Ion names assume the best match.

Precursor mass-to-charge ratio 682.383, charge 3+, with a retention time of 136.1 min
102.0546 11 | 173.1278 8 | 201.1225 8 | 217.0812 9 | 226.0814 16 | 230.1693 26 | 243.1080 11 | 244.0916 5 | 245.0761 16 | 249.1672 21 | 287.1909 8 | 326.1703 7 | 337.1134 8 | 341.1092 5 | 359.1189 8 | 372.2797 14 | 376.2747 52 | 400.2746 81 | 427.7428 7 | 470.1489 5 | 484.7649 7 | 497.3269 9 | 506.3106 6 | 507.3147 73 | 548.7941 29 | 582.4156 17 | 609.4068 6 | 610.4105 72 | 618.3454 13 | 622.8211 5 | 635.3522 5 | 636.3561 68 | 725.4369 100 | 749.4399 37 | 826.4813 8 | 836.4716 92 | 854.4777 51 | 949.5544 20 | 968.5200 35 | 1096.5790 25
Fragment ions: 376.27 -> y1; 507.31 -> y2; 636.36 -> y3; 749.44 -> y4; 836.47 -> y5; 949.55 -> y6; 287.19 -> b1; 400.27 -> b2; 497.33 -> b3; 610.41 -> b4; 725.44 -> b5; 854.48 -> b6; 968.52 -> b7; 1096.58 -> b8; 618.35 -> y3-18; 372.28 -> a2; 582.42 -> a4; 826.48 -> a6; 173.13 -> int LS-28; 201.12 -> int LS; 217.08 -> int DE-28; 226.08 -> int EN-18; 243.11 -> int NQ; 244.09 -> int EN; 245.08 -> int DE; 326.17 -> int PID; 341.11 -> int DEN-18; 359.12 -> int DEN; 102.05 -> immonium E; 230.17 -> whole tag
ID: (+229.16)-GLPIDENQLSLEMK(+229.16) [99%]
Mods: a TMT 6/10/11-plex tag on the N-terminus and a TMT 6/10/11-plex tag on K14 | Chemical formula: C84[13C]8H155N19[15N]2O28S | Explained intensity: 90% | Bonds covered: 13 of 13 | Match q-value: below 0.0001 | From protein: Neprilysin (MME, A0ABI7WS94) | Position in protein: 260-273 | Neutral mass: 2044.127 Da

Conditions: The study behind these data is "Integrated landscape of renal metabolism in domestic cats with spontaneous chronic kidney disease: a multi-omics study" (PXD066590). The sample was prepared from Felis catus. Sample details: material: kidney cortex. Proteolysis was carried out with trypsin. The data come from Orbitrap Fusion Lumos.